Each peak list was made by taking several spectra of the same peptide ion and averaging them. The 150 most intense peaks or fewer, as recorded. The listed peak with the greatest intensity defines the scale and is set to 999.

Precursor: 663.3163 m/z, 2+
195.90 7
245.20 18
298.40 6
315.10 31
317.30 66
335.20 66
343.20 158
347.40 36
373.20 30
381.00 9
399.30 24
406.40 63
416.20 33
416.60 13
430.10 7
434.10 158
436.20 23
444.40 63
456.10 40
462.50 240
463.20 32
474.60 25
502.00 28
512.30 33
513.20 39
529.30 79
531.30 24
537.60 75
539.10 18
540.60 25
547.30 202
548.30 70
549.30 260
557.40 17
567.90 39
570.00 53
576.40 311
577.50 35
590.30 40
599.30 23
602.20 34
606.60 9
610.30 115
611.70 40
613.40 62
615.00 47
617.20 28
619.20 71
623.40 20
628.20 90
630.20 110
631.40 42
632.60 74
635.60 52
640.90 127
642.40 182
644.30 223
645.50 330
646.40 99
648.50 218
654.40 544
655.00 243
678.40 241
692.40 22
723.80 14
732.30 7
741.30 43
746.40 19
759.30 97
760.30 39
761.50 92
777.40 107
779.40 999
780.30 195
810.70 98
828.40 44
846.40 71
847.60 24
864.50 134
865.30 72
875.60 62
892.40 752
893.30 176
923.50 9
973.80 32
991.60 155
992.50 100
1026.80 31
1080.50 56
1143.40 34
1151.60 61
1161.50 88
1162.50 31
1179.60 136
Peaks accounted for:
- 779.40: y_7
- 892.40: y_8
- 654.40: p-18(2+)
- 576.40: y_10(2+)
- 549.30: y_5
- 678.40: y_6
- 462.50: y_4
- 648.50: b_6
- 547.30: b_5
- 780.30: y_7 13C
- 893.30: y_8 13C
- 434.10: b_4
- 991.60: y_9
- 1179.60: b_11
- 864.50: b_8
- 777.40: b_7
- 992.50: y_9 13C
- 759.30: b_7-18
- 761.50: y_7-18
- 1161.50: b_11-18
- 529.30: b_5-18
- 846.40: b_8-18
- 548.30: b_5 13C
- 335.20: b_3
- 444.40: y_4-18
- 1080.50: b_10
- 760.30: b_7-18 13C
- 347.40: y_3
- 416.20: b_4-18
- 1162.50: b_11-18 13C
- 531.30: y_5-18
- 847.60: b_8-18 13C
Call: SSC[Carbamidomethyl]VITESDTVK
Estimated probability: 99%
Formula: C53H92N14O23S
Monoisotopic mass: 1324.6180 Da
Bond coverage: 10 of 11
Protein: Structural maintenance of chromosomes protein 1 (psm1, O94383)
Protein positions: 699-710
Taxon: Schizosaccharomyces pombe

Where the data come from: Biological source: Schizosaccharomyces pombe. Fragmented by CID. Fragment m/z values are accurate only to about 0.5.